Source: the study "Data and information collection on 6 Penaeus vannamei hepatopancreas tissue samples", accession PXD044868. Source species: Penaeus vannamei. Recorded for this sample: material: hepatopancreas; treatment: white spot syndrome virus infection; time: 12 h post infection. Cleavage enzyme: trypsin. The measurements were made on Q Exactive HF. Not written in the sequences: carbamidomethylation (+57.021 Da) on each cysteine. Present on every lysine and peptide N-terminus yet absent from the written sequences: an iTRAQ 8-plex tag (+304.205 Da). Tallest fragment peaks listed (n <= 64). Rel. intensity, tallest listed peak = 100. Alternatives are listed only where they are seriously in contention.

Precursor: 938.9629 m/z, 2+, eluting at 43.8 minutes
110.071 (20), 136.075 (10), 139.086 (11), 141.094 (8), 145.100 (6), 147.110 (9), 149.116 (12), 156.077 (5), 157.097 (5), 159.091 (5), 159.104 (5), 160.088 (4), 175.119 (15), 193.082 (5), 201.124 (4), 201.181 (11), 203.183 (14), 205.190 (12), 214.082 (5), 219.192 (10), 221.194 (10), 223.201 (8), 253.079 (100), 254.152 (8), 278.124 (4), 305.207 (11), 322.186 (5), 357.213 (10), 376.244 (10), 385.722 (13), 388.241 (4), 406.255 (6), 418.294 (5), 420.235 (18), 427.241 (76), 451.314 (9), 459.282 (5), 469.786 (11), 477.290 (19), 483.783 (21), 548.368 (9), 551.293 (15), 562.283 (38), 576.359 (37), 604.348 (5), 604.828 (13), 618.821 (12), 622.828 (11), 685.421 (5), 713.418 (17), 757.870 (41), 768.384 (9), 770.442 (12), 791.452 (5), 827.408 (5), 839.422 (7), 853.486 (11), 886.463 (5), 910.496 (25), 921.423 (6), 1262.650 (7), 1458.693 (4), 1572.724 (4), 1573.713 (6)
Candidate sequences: {"DSTVVEFEDFQTR": "fairly high, 90%"}
Elemental formula: C75[13C]7H125N20[15N]O29
Calculated mass: 1875.9157 Da
Explained intensity: 6%
Backbone bonds with an ion: 3 of 12
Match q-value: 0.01
Protein: Uncharacterized protein (C7M84_002113, A0A423TRS7)
Position in protein: 349-361
Species: Penaeus vannamei
Measured neutral mass: 1875.911 Da
Fragment matches: 175.119 is y(1) | 420.235 is b(1) | 551.293 is y(4)